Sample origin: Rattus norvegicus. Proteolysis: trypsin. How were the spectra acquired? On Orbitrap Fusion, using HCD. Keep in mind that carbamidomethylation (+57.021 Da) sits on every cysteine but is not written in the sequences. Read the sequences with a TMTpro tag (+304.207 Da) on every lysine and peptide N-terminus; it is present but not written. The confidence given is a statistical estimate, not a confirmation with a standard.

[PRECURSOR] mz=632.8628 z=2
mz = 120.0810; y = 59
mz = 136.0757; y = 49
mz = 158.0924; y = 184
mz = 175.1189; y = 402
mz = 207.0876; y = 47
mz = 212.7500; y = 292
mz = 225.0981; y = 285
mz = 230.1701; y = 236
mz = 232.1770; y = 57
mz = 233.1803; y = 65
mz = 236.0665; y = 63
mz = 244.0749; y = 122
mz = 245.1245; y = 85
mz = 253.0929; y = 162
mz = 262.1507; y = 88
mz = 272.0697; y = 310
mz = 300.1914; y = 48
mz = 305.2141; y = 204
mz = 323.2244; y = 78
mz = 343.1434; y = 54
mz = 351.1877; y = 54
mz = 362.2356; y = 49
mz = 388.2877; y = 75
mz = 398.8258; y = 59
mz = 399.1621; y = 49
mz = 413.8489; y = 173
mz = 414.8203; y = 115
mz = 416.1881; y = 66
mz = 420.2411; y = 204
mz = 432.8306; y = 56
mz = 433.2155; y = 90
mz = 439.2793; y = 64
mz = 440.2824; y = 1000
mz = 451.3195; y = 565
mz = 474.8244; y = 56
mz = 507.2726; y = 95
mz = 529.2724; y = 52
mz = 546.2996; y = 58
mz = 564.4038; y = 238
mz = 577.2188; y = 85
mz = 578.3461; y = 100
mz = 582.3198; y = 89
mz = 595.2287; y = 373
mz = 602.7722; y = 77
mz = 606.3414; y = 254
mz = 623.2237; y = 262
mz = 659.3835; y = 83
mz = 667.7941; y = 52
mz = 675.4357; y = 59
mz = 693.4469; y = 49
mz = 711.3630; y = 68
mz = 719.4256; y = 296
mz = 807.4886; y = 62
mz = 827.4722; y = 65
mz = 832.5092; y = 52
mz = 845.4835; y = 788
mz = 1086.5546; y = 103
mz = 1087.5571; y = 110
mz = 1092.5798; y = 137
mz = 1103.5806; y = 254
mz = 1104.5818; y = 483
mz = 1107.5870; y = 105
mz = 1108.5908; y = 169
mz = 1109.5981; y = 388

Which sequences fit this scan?
DSVLLGNSR
Posterior probability: 99%

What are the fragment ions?
* 158.0924 = y1-NH3
* 175.1189 = y1
* 245.1245 = y2-NH3
* 262.1507 = y2
* 300.1914 = int SVL
* 305.2141 = tag ion
* 416.1881 = y4-NH3
* 420.2411 = b1
* 433.2155 = y4
* 507.2726 = b2
* 529.2724 = y5-NH3
* 546.2996 = y5
* 578.3461 = a3
* 606.3414 = b3
* 659.3835 = y6
* 719.4256 = b4
* 827.4722 = y8-H2O
* 832.5092 = b5
* 845.4835 = y8

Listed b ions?
b1, b2, b3, b4 and b5.

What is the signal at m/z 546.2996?
m/z 546.2996 is assigned as y5, that is, the last 5 residues (LGNSR), charge 1+.

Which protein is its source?
Adenomatous polyposis coli protein (Apc, P70478), residues 364 to 372.